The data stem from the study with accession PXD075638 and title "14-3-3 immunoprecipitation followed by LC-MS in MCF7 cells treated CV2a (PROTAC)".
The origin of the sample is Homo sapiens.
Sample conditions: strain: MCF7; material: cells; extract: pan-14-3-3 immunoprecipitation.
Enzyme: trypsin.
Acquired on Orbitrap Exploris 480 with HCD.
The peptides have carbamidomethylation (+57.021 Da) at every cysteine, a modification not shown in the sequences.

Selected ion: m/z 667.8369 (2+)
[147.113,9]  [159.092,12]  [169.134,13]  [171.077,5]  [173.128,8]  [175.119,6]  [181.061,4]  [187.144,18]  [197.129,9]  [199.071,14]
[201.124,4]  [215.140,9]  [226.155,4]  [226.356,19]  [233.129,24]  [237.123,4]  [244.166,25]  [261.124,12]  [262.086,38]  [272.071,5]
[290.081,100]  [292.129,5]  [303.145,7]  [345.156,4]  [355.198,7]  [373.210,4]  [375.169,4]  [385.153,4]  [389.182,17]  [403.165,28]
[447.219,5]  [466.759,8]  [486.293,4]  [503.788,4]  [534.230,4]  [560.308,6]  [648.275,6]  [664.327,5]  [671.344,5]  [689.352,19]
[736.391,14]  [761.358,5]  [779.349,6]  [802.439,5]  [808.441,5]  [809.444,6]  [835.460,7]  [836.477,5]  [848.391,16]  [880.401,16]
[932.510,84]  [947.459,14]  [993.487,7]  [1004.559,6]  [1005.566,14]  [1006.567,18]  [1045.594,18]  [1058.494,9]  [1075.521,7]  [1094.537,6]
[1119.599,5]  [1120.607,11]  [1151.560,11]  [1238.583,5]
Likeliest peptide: CELPVSYLEPK (very high)
Mods: only the fixed ones
Formula: C60H95N13O19S
Theoretical neutral mass: 1333.6588 Da
Bonds covered: 8 of 10
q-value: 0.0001
From protein: Sideroflexin-2 (SFXN2, Q96NB2)
Residues: 290-300
Organism: Homo sapiens
Observed mass: 1333.659 Da
Stretches of unproven order: C1-E2, S6-Y7
Ions assigned:
y1: 147.113
int. PV-CO: 169.134
int. PV: 197.129
y2-H2O: 226.155
y2: 244.166
a2: 262.086
b2-H2O: 272.071
b2: 290.081
y3-H2O: 355.198
y3: 373.210
a3: 375.169
b3-H2O: 385.153
b3: 403.165
y8^2: 466.759
y4: 486.293
int. PVSYL: 560.308
int. PVSYLE: 689.352
y6: 736.391
y7: 835.460
y8: 932.510
y9: 1045.594